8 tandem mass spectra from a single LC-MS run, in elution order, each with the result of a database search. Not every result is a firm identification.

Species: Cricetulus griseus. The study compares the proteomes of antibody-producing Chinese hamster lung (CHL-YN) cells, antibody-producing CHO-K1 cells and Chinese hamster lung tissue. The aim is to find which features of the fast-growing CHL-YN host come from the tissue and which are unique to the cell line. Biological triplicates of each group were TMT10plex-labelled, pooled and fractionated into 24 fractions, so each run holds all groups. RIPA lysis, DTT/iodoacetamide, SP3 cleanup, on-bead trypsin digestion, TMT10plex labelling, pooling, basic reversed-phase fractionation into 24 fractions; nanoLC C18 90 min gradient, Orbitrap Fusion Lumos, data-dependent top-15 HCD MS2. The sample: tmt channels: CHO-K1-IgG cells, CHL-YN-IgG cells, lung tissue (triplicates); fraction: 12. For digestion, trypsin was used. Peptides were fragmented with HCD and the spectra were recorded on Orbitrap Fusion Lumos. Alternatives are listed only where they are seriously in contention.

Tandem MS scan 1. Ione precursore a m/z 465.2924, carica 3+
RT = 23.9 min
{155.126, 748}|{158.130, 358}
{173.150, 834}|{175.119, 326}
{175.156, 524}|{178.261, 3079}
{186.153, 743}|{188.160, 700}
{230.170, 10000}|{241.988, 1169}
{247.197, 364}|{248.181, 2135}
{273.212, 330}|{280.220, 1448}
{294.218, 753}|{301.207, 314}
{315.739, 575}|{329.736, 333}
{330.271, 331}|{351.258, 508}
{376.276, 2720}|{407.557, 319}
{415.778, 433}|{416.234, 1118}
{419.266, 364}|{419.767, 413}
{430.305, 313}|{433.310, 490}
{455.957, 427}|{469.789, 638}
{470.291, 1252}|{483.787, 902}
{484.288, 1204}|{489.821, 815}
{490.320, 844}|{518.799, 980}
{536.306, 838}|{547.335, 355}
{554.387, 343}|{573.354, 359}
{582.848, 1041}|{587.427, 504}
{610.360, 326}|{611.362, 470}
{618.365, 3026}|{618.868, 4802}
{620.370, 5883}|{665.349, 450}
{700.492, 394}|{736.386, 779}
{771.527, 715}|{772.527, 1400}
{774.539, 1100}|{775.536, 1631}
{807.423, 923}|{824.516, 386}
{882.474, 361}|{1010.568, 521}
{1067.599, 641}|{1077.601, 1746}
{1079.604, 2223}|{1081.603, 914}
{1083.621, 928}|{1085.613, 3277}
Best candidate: (tmt)-ADASSK(tmt)K(tmt)
Probability correct: 80%
Other candidates: (tmt)-ADK(tmt)STGK(tmt) (5%)
Observed mass: 1392.855 Da
Identified fragments (top candidate):
{155.126, 748} (none)|{158.130, 358} (none)
{173.150, 834} (none)|{175.119, 326} (none)
{175.156, 524} (none)|{178.261, 3079} (none)
{186.153, 743} (none)|{188.160, 700} (none)
{230.170, 10000} (cleaved tag)|{241.988, 1169} (none)
{247.197, 364} (none)|{248.181, 2135} (none)
{273.212, 330} (a1)|{280.220, 1448} (none)
{294.218, 753} (none)|{301.207, 314} (b1)
{315.739, 575} (none)|{329.736, 333} (none)
{330.271, 331} (none)|{351.258, 508} (none)
{376.276, 2720} (y1)|{407.557, 319} (none)
{415.778, 433} (none)|{416.234, 1118} (b2)
{419.266, 364} (none)|{419.767, 413} (none)
{430.305, 313} (none)|{433.310, 490} (none)
{455.957, 427} (none)|{469.789, 638} (none)
{470.291, 1252} (none)|{483.787, 902} (none)
{484.288, 1204} (none)|{489.821, 815} (y5(2+))
{490.320, 844} (y5(2+)+i)|{518.799, 980} (none)
{536.306, 838} (none)|{547.335, 355} (y6(2+))
{554.387, 343} (none)|{573.354, 359} (none)
{582.848, 1041} (none)|{587.427, 504} (none)
{610.360, 326} (none)|{611.362, 470} (none)
{618.365, 3026} (none)|{618.868, 4802} (none)
{620.370, 5883} (none)|{665.349, 450} (none)
{700.492, 394} (none)|{736.386, 779} (none)
{771.527, 715} (none)|{772.527, 1400} (none)
{774.539, 1100} (none)|{775.536, 1631} (none)
{807.423, 923} (none)|{824.516, 386} (none)
{882.474, 361} (none)|{1010.568, 521} (none)
{1067.599, 641} (none)|{1077.601, 1746} (none)
{1079.604, 2223} (none)|{1081.603, 914} (none)
{1083.621, 928} (none)|{1085.613, 3277} (none)

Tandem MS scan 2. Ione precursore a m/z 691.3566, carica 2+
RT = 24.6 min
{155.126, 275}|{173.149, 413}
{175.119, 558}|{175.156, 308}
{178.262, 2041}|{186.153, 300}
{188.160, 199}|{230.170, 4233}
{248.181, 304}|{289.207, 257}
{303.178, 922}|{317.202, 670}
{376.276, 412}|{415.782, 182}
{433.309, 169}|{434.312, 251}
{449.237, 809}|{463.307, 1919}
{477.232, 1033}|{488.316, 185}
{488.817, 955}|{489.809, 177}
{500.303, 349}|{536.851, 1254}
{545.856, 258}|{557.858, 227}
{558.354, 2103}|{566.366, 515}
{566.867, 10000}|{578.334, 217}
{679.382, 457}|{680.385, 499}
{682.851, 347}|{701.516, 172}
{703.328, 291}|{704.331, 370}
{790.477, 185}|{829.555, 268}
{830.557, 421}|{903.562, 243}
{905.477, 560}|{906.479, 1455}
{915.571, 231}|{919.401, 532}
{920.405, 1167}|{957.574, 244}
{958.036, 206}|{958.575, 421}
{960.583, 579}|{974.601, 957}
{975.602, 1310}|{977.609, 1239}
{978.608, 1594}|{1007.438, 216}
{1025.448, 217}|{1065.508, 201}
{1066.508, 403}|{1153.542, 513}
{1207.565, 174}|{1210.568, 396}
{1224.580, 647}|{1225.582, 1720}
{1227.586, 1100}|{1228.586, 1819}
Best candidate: (tmt)-SC(cam)PETDSK(tmt)
Probability correct: 90%
Mods: a TMT 6/10/11-plex tag on the N-terminus, carbamidomethylation on C2 and a TMT 6/10/11-plex tag on K8 | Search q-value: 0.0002 | Observed mass: 1380.699 Da
Identified fragments:
{155.126, 275} (none)|{173.149, 413} (none)
{175.119, 558} (none)|{175.156, 308} (none)
{178.262, 2041} (none)|{186.153, 300} (none)
{188.160, 199} (none)|{230.170, 4233} (cleaved tag)
{248.181, 304} (none)|{289.207, 257} (a1)
{303.178, 922} (none)|{317.202, 670} (b1)
{376.276, 412} (y1)|{415.782, 182} (none)
{433.309, 169} (none)|{434.312, 251} (none)
{449.237, 809} (a2)|{463.307, 1919} (y2)
{477.232, 1033} (b2)|{488.316, 185} (none)
{488.817, 955} (none)|{489.809, 177} (none)
{500.303, 349} (none)|{536.851, 1254} (none)
{545.856, 258} (none)|{557.858, 227} (none)
{558.354, 2103} (none)|{566.366, 515} (none)
{566.867, 10000} (none)|{578.334, 217} (y3)
{679.382, 457} (y4)|{680.385, 499} (none)
{682.851, 347} (none)|{701.516, 172} (none)
{703.328, 291} (b4)|{704.331, 370} (none)
{790.477, 185} (none)|{829.555, 268} (none)
{830.557, 421} (none)|{903.562, 243} (none)
{905.477, 560} (y6)|{906.479, 1455} (none)
{915.571, 231} (none)|{919.401, 532} (b6)
{920.405, 1167} (none)|{957.574, 244} (none)
{958.036, 206} (none)|{958.575, 421} (none)
{960.583, 579} (none)|{974.601, 957} (none)
{975.602, 1310} (none)|{977.609, 1239} (none)
{978.608, 1594} (none)|{1007.438, 216} (none)
{1025.448, 217} (none)|{1065.508, 201} (y7)
{1066.508, 403} (none)|{1153.542, 513} (none)
{1207.565, 174} (none)|{1210.568, 396} (none)
{1224.580, 647} (none)|{1225.582, 1720} (none)
{1227.586, 1100} (none)|{1228.586, 1819} (none)

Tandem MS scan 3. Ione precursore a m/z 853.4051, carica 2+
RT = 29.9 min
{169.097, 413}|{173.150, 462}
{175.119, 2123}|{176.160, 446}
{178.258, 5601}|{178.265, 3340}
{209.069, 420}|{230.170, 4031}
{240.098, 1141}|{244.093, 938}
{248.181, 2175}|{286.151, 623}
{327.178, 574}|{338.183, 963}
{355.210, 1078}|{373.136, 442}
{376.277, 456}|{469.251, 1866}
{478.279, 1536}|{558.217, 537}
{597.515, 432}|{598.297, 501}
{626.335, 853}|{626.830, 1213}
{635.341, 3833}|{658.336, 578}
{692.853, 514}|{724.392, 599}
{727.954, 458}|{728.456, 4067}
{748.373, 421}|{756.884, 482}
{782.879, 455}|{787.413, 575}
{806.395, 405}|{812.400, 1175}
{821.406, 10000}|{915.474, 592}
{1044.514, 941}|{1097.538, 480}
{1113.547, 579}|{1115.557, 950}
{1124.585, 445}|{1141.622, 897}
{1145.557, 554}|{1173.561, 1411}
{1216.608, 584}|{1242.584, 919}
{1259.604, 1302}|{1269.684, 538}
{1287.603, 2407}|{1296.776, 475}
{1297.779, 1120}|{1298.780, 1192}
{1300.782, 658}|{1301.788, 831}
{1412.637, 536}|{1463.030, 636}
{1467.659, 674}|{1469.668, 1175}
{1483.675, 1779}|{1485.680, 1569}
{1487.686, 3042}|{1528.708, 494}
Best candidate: (ac)-SQDQGEK(tmt)ENPM(ox)R
Probability correct: 90%
Mods: acetylation on the N-terminus, a TMT 6/10/11-plex tag on K7 and oxidation on M11 | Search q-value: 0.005 | Observed mass: 1704.796 Da
Identified fragments:
{169.097, 413} (none)|{173.150, 462} (none)
{175.119, 2123} (y1)|{176.160, 446} (none)
{178.258, 5601} (none)|{178.265, 3340} (none)
{209.069, 420} (none)|{230.170, 4031} (cleaved tag)
{240.098, 1141} (b2-H2O)|{244.093, 938} (none)
{248.181, 2175} (none)|{286.151, 623} (none)
{327.178, 574} (none)|{338.183, 963} (none)
{355.210, 1078} (y3-CH4SO)|{373.136, 442} (b3)
{376.277, 456} (none)|{469.251, 1866} (y4-CH4SO)
{478.279, 1536} (none)|{558.217, 537} (b5)
{597.515, 432} (none)|{598.297, 501} (y5-CH4SO)
{626.335, 853} (none)|{626.830, 1213} (none)
{635.341, 3833} (none)|{658.336, 578} (y9-H2O(2+))
{692.853, 514} (none)|{724.392, 599} (none)
{727.954, 458} (none)|{728.456, 4067} (none)
{748.373, 421} (none)|{756.884, 482} (none)
{782.879, 455} (none)|{787.413, 575} (none)
{806.395, 405} (none)|{812.400, 1175} (none)
{821.406, 10000} (prec-CH4SO(2+))|{915.474, 592} (none)
{1044.514, 941} (b7)|{1097.538, 480} (none)
{1113.547, 579} (none)|{1115.557, 950} (none)
{1124.585, 445} (none)|{1141.622, 897} (y8-CH4SO)
{1145.557, 554} (none)|{1173.561, 1411} (b8)
{1216.608, 584} (none)|{1242.584, 919} (none)
{1259.604, 1302} (a9)|{1269.684, 538} (y9-CH4SO)
{1287.603, 2407} (b9)|{1296.776, 475} (none)
{1297.779, 1120} (none)|{1298.780, 1192} (none)
{1300.782, 658} (none)|{1301.788, 831} (none)
{1412.637, 536} (none)|{1463.030, 636} (none)
{1467.659, 674} (none)|{1469.668, 1175} (none)
{1483.675, 1779} (none)|{1485.680, 1569} (none)
{1487.686, 3042} (none)|{1528.708, 494} (none)

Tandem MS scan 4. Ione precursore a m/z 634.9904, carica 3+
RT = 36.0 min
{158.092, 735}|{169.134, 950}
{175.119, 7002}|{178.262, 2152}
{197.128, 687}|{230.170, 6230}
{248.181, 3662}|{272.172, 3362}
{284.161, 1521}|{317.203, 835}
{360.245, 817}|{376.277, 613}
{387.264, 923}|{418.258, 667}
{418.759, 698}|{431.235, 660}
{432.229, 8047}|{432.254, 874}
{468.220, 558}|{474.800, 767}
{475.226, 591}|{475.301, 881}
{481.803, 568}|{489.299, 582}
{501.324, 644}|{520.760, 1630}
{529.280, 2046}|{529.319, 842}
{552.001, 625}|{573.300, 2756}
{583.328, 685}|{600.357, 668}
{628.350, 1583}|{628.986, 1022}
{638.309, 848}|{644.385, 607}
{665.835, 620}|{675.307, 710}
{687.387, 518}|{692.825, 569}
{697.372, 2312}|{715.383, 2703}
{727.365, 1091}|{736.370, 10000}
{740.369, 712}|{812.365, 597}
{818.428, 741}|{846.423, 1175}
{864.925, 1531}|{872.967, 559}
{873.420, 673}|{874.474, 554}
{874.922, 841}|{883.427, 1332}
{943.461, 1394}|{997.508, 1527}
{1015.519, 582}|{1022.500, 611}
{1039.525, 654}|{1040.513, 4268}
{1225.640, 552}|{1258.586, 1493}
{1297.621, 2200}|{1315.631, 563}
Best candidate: (tmt)-SDPVSMPGSSRPVSDR
Probability correct: 99%
Mods: a TMT 6/10/11-plex tag on the N-terminus | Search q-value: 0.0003 | Observed mass: 1901.949 Da
Identified fragments:
{158.092, 735} (y1-NH3)|{169.134, 950} (internal-PV-CO)
{175.119, 7002} (y1)|{178.262, 2152} (none)
{197.128, 687} (internal-PV)|{230.170, 6230} (cleaved tag)
{248.181, 3662} (none)|{272.172, 3362} (none)
{284.161, 1521} (internal-PVS)|{317.203, 835} (b1)
{360.245, 817} (none)|{376.277, 613} (none)
{387.264, 923} (none)|{418.258, 667} (none)
{418.759, 698} (none)|{431.235, 660} (none)
{432.229, 8047} (b2)|{432.254, 874} (none)
{468.220, 558} (none)|{474.800, 767} (none)
{475.226, 591} (none)|{475.301, 881} (none)
{481.803, 568} (none)|{489.299, 582} (none)
{501.324, 644} (none)|{520.760, 1630} (y10-NH3(2+))
{529.280, 2046} (b3)|{529.319, 842} (none)
{552.001, 625} (none)|{573.300, 2756} (y5)
{583.328, 685} (none)|{600.357, 668} (a4)
{628.350, 1583} (b4)|{628.986, 1022} (prec-H2O(3+))
{638.309, 848} (y12(2+))|{644.385, 607} (none)
{665.835, 620} (b11(2+))|{675.307, 710} (none)
{687.387, 518} (a5)|{692.825, 569} (none)
{697.372, 2312} (b5-H2O)|{715.383, 2703} (b5)
{727.365, 1091} (y14-H2O(2+))|{736.370, 10000} (y14(2+))
{740.369, 712} (none)|{812.365, 597} (none)
{818.428, 741} (a6)|{846.423, 1175} (b6)
{864.925, 1531} (b15(2+))|{872.967, 559} (none)
{873.420, 673} (none)|{874.474, 554} (none)
{874.922, 841} (none)|{883.427, 1332} (none)
{943.461, 1394} (none)|{997.508, 1527} (none)
{1015.519, 582} (none)|{1022.500, 611} (none)
{1039.525, 654} (y10-H2O)|{1040.513, 4268} (y10-NH3)
{1225.640, 552} (none)|{1258.586, 1493} (y12-NH3)
{1297.621, 2200} (none)|{1315.631, 563} (none)

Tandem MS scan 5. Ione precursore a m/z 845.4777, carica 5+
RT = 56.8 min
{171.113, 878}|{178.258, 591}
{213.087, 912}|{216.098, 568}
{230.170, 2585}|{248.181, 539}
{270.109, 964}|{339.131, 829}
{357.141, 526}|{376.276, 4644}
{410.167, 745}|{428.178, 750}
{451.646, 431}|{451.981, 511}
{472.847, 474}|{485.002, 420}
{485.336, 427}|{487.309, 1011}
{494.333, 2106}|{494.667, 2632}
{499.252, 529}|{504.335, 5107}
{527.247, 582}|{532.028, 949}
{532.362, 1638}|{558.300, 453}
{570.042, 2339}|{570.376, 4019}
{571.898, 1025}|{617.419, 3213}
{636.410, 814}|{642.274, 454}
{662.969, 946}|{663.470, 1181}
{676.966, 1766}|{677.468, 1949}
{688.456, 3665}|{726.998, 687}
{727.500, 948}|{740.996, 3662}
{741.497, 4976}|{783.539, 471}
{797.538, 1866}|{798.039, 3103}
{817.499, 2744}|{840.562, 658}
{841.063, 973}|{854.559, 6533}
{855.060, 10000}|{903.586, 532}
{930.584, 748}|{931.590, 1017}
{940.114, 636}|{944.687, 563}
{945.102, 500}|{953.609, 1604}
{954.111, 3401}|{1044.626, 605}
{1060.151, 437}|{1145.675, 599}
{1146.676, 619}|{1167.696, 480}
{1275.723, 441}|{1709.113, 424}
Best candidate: (tmt)-K(tmt)K(tmt)PTPIQLNPTPDGSAVNGTSSAETNLEALQK(tmt)
Probability correct: 90%
Mods: a TMT 6/10/11-plex tag on the N-terminus, a TMT 6/10/11-plex tag on K1, a TMT 6/10/11-plex tag on K2 and a TMT 6/10/11-plex tag on K32 | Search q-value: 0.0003 | Observed mass: 4222.352 Da
Identified fragments:
{171.113, 878} (internal-AV)|{178.258, 591} (none)
{213.087, 912} (internal-PD)|{216.098, 568} (internal-TN)
{230.170, 2585} (cleaved tag)|{248.181, 539} (none)
{270.109, 964} (internal-PDG)|{339.131, 829} (none)
{357.141, 526} (internal-PDGS)|{376.276, 4644} (y1)
{410.167, 745} (none)|{428.178, 750} (internal-PDGSA)
{451.646, 431} (b6(3+))|{451.981, 511} (b6(3+)+i)
{472.847, 474} (b2(2+))|{485.002, 420} (none)
{485.336, 427} (none)|{487.309, 1011} (y2-NH3)
{494.333, 2106} (b7(3+))|{494.667, 2632} (b7(3+)+i)
{499.252, 529} (none)|{504.335, 5107} (y2)
{527.247, 582} (internal-PDGSAV)|{532.028, 949} (b8(3+))
{532.362, 1638} (b8(3+)+i)|{558.300, 453} (none)
{570.042, 2339} (b9(3+))|{570.376, 4019} (b9(3+)+i)
{571.898, 1025} (b4(2+))|{617.419, 3213} (y3)
{636.410, 814} (none)|{642.274, 454} (none)
{662.969, 946} (none)|{663.470, 1181} (none)
{676.966, 1766} (b6(2+))|{677.468, 1949} (b6(2+)+i)
{688.456, 3665} (y4)|{726.998, 687} (none)
{727.500, 948} (none)|{740.996, 3662} (b7(2+))
{741.497, 4976} (b7(2+)+i)|{783.539, 471} (none)
{797.538, 1866} (b8(2+))|{798.039, 3103} (b8(2+)+i)
{817.499, 2744} (y5)|{840.562, 658} (none)
{841.063, 973} (none)|{854.559, 6533} (b9(2+))
{855.060, 10000} (b9(2+)+i)|{903.586, 532} (none)
{930.584, 748} (y6)|{931.590, 1017} (none)
{940.114, 636} (none)|{944.687, 563} (b2)
{945.102, 500} (b11-NH3(2+))|{953.609, 1604} (b11(2+))
{954.111, 3401} (b11(2+)+i)|{1044.626, 605} (y7)
{1060.151, 437} (none)|{1145.675, 599} (y8)
{1146.676, 619} (y8+i)|{1167.696, 480} (none)
{1275.723, 441} (none)|{1709.113, 424} (none)

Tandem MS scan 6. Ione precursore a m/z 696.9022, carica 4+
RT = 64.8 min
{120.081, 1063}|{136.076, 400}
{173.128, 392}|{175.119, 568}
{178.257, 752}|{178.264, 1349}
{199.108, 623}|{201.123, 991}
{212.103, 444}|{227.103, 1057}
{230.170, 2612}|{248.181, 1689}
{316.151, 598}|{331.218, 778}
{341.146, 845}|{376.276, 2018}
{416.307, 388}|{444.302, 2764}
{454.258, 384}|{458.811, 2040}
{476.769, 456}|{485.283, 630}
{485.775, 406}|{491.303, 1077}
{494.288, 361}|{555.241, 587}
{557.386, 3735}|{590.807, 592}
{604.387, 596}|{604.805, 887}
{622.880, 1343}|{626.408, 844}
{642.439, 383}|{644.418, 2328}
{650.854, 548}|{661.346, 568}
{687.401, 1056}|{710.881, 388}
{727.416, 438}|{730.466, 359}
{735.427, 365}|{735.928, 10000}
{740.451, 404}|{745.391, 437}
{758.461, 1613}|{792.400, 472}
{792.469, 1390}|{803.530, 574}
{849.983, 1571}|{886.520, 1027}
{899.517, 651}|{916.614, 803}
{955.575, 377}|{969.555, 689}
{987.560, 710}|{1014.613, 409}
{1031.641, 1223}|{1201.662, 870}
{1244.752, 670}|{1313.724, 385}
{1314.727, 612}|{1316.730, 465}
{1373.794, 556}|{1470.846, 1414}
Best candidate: (tmt)-TILSNQTVDIPENVDITLK(tmt)GR
Probability correct: 99%
Mods: a TMT 6/10/11-plex tag on the N-terminus and a TMT 6/10/11-plex tag on K19 | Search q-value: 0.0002 | Observed mass: 2783.580 Da
Identified fragments:
{120.081, 1063} (none)|{136.076, 400} (none)
{173.128, 392} (internal-LS-CO)|{175.119, 568} (y1)
{178.257, 752} (none)|{178.264, 1349} (none)
{199.108, 623} (internal-PE-CO)|{201.123, 991} (internal-LS)
{212.103, 444} (none)|{227.103, 1057} (internal-PE)
{230.170, 2612} (cleaved tag)|{248.181, 1689} (none)
{316.151, 598} (internal-TVD)|{331.218, 778} (b1)
{341.146, 845} (internal-PEN)|{376.276, 2018} (none)
{416.307, 388} (a2)|{444.302, 2764} (b2)
{454.258, 384} (none)|{458.811, 2040} (y6(2+))
{476.769, 456} (none)|{485.283, 630} (none)
{485.775, 406} (none)|{491.303, 1077} (none)
{494.288, 361} (none)|{555.241, 587} (internal-PENVD)
{557.386, 3735} (b3)|{590.807, 592} (none)
{604.387, 596} (none)|{604.805, 887} (none)
{622.880, 1343} (y9(2+))|{626.408, 844} (b4-H2O)
{642.439, 383} (none)|{644.418, 2328} (b4)
{650.854, 548} (none)|{661.346, 568} (none)
{687.401, 1056} (y10(2+))|{710.881, 388} (none)
{727.416, 438} (y11-NH3(2+))|{730.466, 359} (a5)
{735.427, 365} (none)|{735.928, 10000} (y11(2+))
{740.451, 404} (b5-H2O)|{745.391, 437} (none)
{758.461, 1613} (b5)|{792.400, 472} (none)
{792.469, 1390} (y12(2+))|{803.530, 574} (y5)
{849.983, 1571} (y13(2+))|{886.520, 1027} (b6)
{899.517, 651} (y14(2+))|{916.614, 803} (y6)
{955.575, 377} (none)|{969.555, 689} (b7-H2O)
{987.560, 710} (b7)|{1014.613, 409} (y7-NH3)
{1031.641, 1223} (y7)|{1201.662, 870} (b9)
{1244.752, 670} (y9)|{1313.724, 385} (none)
{1314.727, 612} (none)|{1316.730, 465} (none)
{1373.794, 556} (y10)|{1470.846, 1414} (y11)

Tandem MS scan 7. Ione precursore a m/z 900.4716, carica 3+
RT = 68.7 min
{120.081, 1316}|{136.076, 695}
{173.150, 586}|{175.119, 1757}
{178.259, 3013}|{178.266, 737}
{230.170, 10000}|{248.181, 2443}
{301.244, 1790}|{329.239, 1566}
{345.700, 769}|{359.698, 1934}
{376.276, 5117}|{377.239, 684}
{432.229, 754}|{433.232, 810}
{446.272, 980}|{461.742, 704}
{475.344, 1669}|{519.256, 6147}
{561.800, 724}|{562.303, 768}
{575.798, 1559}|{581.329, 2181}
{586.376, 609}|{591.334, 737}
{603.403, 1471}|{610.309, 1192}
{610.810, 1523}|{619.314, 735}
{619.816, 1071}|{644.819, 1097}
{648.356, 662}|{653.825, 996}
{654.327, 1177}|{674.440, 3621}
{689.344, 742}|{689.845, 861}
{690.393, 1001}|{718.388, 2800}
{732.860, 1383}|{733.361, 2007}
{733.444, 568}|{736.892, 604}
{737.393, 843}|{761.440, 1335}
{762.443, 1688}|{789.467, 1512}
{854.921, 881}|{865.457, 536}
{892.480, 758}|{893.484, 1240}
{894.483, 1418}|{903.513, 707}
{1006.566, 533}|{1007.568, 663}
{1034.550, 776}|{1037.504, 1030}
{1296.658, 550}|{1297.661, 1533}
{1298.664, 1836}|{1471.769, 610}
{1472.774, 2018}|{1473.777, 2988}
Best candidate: (tmt)-FFGHFGDLSSASAIMNNAQVK(tmt)
Probability correct: 99%
Mods: a TMT 6/10/11-plex tag on the N-terminus and a TMT 6/10/11-plex tag on K21 | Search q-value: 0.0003 | Observed mass: 2698.393 Da
Identified fragments:
{120.081, 1316} (imm. F)|{136.076, 695} (none)
{173.150, 586} (none)|{175.119, 1757} (none)
{178.259, 3013} (none)|{178.266, 737} (none)
{230.170, 10000} (cleaved tag)|{248.181, 2443} (none)
{301.244, 1790} (none)|{329.239, 1566} (none)
{345.700, 769} (none)|{359.698, 1934} (b4(2+))
{376.276, 5117} (y1)|{377.239, 684} (b1)
{432.229, 754} (none)|{433.232, 810} (b5(2+))
{446.272, 980} (none)|{461.742, 704} (b6(2+))
{475.344, 1669} (y2)|{519.256, 6147} (b7(2+))
{561.800, 724} (none)|{562.303, 768} (none)
{575.798, 1559} (b8(2+))|{581.329, 2181} (b3)
{586.376, 609} (y3-NH3)|{591.334, 737} (none)
{603.403, 1471} (y3)|{610.309, 1192} (b9-H2O(2+))
{610.810, 1523} (b9-H2O(2+)+i)|{619.314, 735} (b9(2+))
{619.816, 1071} (b9(2+)+i)|{644.819, 1097} (none)
{648.356, 662} (none)|{653.825, 996} (b10-H2O(2+))
{654.327, 1177} (b10-H2O(2+)+i)|{674.440, 3621} (y4)
{689.344, 742} (b11-H2O(2+))|{689.845, 861} (b11-H2O(2+)+i)
{690.393, 1001} (a4)|{718.388, 2800} (b4)
{732.860, 1383} (b12-H2O(2+))|{733.361, 2007} (b12-H2O(2+)+i)
{733.444, 568} (none)|{736.892, 604} (none)
{737.393, 843} (none)|{761.440, 1335} (none)
{762.443, 1688} (none)|{789.467, 1512} (none)
{854.921, 881} (none)|{865.457, 536} (b5)
{892.480, 758} (none)|{893.484, 1240} (none)
{894.483, 1418} (none)|{903.513, 707} (none)
{1006.566, 533} (none)|{1007.568, 663} (none)
{1034.550, 776} (none)|{1037.504, 1030} (b7)
{1296.658, 550} (none)|{1297.661, 1533} (none)
{1298.664, 1836} (none)|{1471.769, 610} (none)
{1472.774, 2018} (none)|{1473.777, 2988} (none)
Apparently also in the isolation window: (tmt)-FVDGLMIHSGDPVNYYVDTAVR (3+, m/z 899.79): 175.119 [y1], 446.272 [y4], 591.334 [b3], 648.356 [b4], 761.440 [b5], 892.480 [b6], 1296.658 [y11]

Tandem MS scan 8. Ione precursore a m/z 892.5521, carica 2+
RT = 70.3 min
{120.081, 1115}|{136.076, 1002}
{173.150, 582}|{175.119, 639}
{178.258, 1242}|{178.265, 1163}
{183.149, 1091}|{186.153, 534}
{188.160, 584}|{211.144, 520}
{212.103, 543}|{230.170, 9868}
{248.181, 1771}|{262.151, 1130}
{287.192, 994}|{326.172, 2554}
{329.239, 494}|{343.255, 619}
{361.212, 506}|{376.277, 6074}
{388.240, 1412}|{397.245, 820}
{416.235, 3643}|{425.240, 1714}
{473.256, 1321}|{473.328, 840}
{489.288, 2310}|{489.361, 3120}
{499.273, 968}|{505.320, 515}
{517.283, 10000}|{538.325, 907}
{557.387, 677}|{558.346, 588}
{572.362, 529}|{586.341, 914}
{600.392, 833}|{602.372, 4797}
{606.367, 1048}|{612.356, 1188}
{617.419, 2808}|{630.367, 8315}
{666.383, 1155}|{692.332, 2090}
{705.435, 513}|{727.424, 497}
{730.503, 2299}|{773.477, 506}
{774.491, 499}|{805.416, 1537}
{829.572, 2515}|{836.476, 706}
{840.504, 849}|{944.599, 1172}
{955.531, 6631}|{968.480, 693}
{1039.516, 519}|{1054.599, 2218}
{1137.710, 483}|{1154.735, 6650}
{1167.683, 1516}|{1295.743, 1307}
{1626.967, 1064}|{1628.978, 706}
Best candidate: (tmt)-GETIPLDVLQIK(tmt)
Probability correct: 99%
Mods: a TMT 6/10/11-plex tag on the N-terminus and a TMT 6/10/11-plex tag on K12 | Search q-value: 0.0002 | Observed mass: 1783.090 Da
Identified fragments:
{120.081, 1115} (none)|{136.076, 1002} (none)
{173.150, 582} (none)|{175.119, 639} (none)
{178.258, 1242} (none)|{178.265, 1163} (none)
{183.149, 1091} (internal-IP-CO)|{186.153, 534} (none)
{188.160, 584} (none)|{211.144, 520} (internal-IP)
{212.103, 543} (none)|{230.170, 9868} (cleaved tag)
{248.181, 1771} (none)|{262.151, 1130} (none)
{287.192, 994} (b1)|{326.172, 2554} (internal-PLD)
{329.239, 494} (none)|{343.255, 619} (none)
{361.212, 506} (none)|{376.277, 6074} (y1)
{388.240, 1412} (a2)|{397.245, 820} (none)
{416.235, 3643} (b2)|{425.240, 1714} (internal-PLDV)
{473.256, 1321} (none)|{473.328, 840} (none)
{489.288, 2310} (a3)|{489.361, 3120} (y2)
{499.273, 968} (b3-H2O)|{505.320, 515} (none)
{517.283, 10000} (b3)|{538.325, 907} (internal-PLDVL)
{557.387, 677} (none)|{558.346, 588} (none)
{572.362, 529} (none)|{586.341, 914} (none)
{600.392, 833} (y3-NH3)|{602.372, 4797} (a4)
{606.367, 1048} (none)|{612.356, 1188} (b4-H2O)
{617.419, 2808} (y3)|{630.367, 8315} (b4)
{666.383, 1155} (internal-PLDVLQ)|{692.332, 2090} (none)
{705.435, 513} (none)|{727.424, 497} (b5)
{730.503, 2299} (y4)|{773.477, 506} (none)
{774.491, 499} (none)|{805.416, 1537} (none)
{829.572, 2515} (y5)|{836.476, 706} (none)
{840.504, 849} (b6)|{944.599, 1172} (y6)
{955.531, 6631} (b7)|{968.480, 693} (none)
{1039.516, 519} (none)|{1054.599, 2218} (b8)
{1137.710, 483} (y8-NH3)|{1154.735, 6650} (y8)
{1167.683, 1516} (b9)|{1295.743, 1307} (b10)
{1626.967, 1064} (none)|{1628.978, 706} (none)